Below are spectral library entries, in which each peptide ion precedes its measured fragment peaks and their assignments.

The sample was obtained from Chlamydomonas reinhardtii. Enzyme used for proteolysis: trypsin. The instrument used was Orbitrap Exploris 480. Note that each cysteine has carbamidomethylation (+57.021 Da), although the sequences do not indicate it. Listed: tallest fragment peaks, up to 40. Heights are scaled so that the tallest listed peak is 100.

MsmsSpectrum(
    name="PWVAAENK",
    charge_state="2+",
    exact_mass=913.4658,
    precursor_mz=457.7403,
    mzs=[143.0821, 147.1132, 149.0454, 159.0922, 171.1134, 175.1195, 185.1654, 201.0873, 221.0846, 225.0432, 226.1191, 239.0951, 242.1509, 244.1297, 255.1456, 256.1450, 258.1630, 261.1562, 272.1721, 284.1398, 299.0620, 372.1895, 383.2083, 384.2121, 390.1990, 428.2620, 440.2618, 459.7382, 461.2362, 532.2731, 533.2762, 615.3183, 631.3422, 632.3450, 669.3672, 691.3403, 804.4268, 817.4210, 818.4246, 896.4849],
    intensities=[7, 20, 10, 36, 9, 19, 7, 7, 7, 11, 22, 8, 8, 18, 28, 90, 11, 50, 10, 87, 7, 15, 17, 18, 12, 11, 14, 9, 22, 48, 59, 7, 54, 100, 7, 11, 9, 10, 76, 7],
    ann=["internal AA", "y1", "", "immonium W", "internal VA", "", "", "internal AE", "", "", "", "", "internal VAA", "y2-NH3", "", "a2", "", "y2", "", "b2", "", "y3-H2O", "b3", "", "y3", "", "", "", "y4", "y5", "", "", "y6", "", "", "", "", "y7", "", ""]
)
Probability: 99%

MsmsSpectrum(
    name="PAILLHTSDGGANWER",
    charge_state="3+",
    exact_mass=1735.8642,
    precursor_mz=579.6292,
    mzs=[157.1338, 159.0922, 169.0977, 171.0920, 175.1194, 185.1290, 199.1804, 227.1754, 235.1444, 239.1145, 251.1500, 275.1142, 282.1815, 298.2129, 395.2643, 504.2492, 513.2853, 606.2637, 606.7665, 615.2698, 615.7699, 663.3027, 690.3340, 728.8495, 758.4133, 785.3882, 789.3640, 811.9066, 812.4102, 820.9183, 897.3728, 904.3929, 905.3970, 935.4509, 991.4250, 992.4280, 1092.4727, 1093.4767, 1229.5225, 1230.5365],
    intensities=[21, 27, 88, 24, 73, 27, 17, 16, 14, 22, 17, 28, 30, 22, 19, 49, 17, 17, 53, 23, 49, 15, 32, 17, 17, 24, 59, 17, 25, 24, 31, 23, 29, 21, 55, 67, 52, 100, 18, 37],
    ann=["internal AI-CO", "immonium W", "b2", "", "y1", "internal AI", "internal IL-CO", "internal IL", "", "internal HT", "internal LH", "", "b3", "internal AIL", "b4", "", "", "y11-H2O²⁺", "", "y11²⁺", "", "y12-NH3²⁺", "", "", "", "", "y7", "y15-NH3²⁺", "y15-NH3²⁺+i", "", "", "y8", "", "", "y9", "y9+i", "y10", "", "y11", ""]
)
Probability: 99%